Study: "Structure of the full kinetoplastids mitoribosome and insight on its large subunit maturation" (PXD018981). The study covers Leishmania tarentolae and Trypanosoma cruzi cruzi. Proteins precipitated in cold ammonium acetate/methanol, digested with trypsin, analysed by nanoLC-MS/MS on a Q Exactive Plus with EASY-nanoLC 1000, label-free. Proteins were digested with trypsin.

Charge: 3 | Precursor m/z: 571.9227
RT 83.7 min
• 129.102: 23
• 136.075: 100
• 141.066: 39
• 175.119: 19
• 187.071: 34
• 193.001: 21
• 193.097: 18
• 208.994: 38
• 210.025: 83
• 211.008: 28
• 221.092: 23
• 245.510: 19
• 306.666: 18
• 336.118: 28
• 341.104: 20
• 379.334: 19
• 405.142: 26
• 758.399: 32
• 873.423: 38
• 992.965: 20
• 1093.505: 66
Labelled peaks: 175.119 y1, 758.399 y6, 873.423 y7, 1093.505 y9, 187.071 b2, 193.097 internal GY-CO, 221.092 internal GY, 336.118 internal DGY, 136.075 Imm-Y
Likeliest peptide: ADDGYVGYDSVPYHR (0.90)
Elemental formula: C76H104N20O26
Calculated mass: 1712.7431 Da
Mass error: +1.9 ppm
Explained intensity: 50%
Cleavages seen: 5 of 14
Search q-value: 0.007
Order not shown by the fragments: A1-D2, D3-V6, G7-Y8, S10-H14